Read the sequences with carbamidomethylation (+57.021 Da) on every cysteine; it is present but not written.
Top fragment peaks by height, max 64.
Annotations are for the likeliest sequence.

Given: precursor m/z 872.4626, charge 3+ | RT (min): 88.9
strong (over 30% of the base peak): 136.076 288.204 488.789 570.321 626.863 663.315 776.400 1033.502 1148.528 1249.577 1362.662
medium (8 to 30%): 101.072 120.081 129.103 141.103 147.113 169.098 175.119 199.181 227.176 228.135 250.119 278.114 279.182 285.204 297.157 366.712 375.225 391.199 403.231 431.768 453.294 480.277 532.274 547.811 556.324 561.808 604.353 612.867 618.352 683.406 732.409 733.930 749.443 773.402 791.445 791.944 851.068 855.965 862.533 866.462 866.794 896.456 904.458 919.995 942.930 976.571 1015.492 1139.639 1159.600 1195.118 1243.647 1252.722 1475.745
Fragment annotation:
1249.577	y(10)+
570.321	b(10)++
288.204	y(2)+
1362.662	y(11)+
626.863	b(11)++
1148.528	y(9)+
663.315	y(5)+
488.789	b(9)++
136.076	imm. Y
1033.502	y(8)+
776.400	y(6)+
904.458	y(7)+
1475.745	y(12)+
683.406	b(12)++
175.119	y(1)+
976.571	b(9)+
866.794	parent-NH3+++ isotope
453.294	b(4)+
1139.639	b(10)+
561.808	b(10)-NH3++
1252.722	b(11)+
199.181	int. LL-CO
532.274	y(4)+
297.157	int. PAQ
431.768	b(8)++
749.443	b(7)+
604.353	b(6)-NH3+
618.352	b(11)-NH3++
391.199	int. LNY
403.231	y(3)+
227.176	int. LL
169.098	int. PA
919.995	b(16)++
791.944	b(14)++ isotope
375.225	b(7)++
101.072	imm. Q
862.533	b(8)+
228.135	int. LN
866.462	parent-NH3+++
480.277	b(9)-NH3++
791.445	b(14)++
855.965	b(15)++
366.712	b(7)-NH3++
250.119	int. NY-CO
141.103	int. PA-CO
733.930	b(13)++
285.204	b(2)+
278.114	int. NY
1015.492	y(8)-H2O+
Rank 1: RKPAPAQLNYLLTDEQIMEDLR picked at isotope +1, fairly high
PTMs: none
Calculated monoisotopic mass: 2613.3585 Da
Share of listed intensity explained: 85%
Cleavages seen: 17 of 21
Protein: Sin3 histone deacetylase corepressor complex component SDS3 (SUDS3, Q9H7L9)
Protein's organism: Homo sapiens
Neutral mass: 2614.366 Da (M+1 peak)

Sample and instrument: In terms of species, the sample is from Homo sapiens. Sample details: material: bladder tissue; method: LC-MS/MS, Q Exactive HF. The peptides come from proteins digested with trypsin. Fragmentation used: HCD.